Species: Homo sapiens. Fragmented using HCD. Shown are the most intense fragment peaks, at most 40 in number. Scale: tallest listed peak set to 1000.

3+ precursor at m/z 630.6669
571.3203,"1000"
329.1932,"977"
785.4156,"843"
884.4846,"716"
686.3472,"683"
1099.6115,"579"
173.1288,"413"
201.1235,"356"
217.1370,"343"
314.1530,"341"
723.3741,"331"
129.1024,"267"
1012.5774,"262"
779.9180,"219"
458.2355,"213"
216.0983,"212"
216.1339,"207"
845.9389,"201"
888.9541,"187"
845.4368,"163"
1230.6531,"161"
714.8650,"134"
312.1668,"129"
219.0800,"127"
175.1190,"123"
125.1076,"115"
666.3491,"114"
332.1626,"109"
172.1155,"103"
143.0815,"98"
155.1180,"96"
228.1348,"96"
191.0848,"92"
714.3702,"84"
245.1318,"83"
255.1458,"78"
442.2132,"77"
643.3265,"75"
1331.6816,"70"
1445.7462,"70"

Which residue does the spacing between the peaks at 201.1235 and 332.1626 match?
The gap equals 131.0391 and corresponds to methionine (M), which has a residue mass of 131.0405.

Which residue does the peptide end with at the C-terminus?
Proline, written P.

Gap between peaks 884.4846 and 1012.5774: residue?
The residue matching the gap of 128.0928 is lysine (K), residue mass 128.0950.

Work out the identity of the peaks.
884.4846 y8+ | 1012.5774 y9+ | 1099.6115 y10+ | 1230.6531 y11+ | 1331.6816 y12+ | 666.3491 y12++ | 1445.7462 y13+ | 723.3741 y13++ | 779.9180 y14++ | 845.4368 y15++ | 888.9541 y16++ | 201.1235 b2+ | 332.1626 b3+ | 714.3702 y13-H2O++ | 714.8650 y13-NH3++ | 314.1530 b3-H2O+ | 173.1288 a2+ | 191.0848 int SM-CO | 216.0983 int NT | 216.1339 int SK | 217.1370 int MI-CO | 219.0800 int SM | 228.1348 int IN | 245.1318 int MI | 845.9389 y15++ isotope

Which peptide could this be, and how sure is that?
LSMINTMSKIRGQEKGP
Estimated confidence: 90%
Competing matches: none found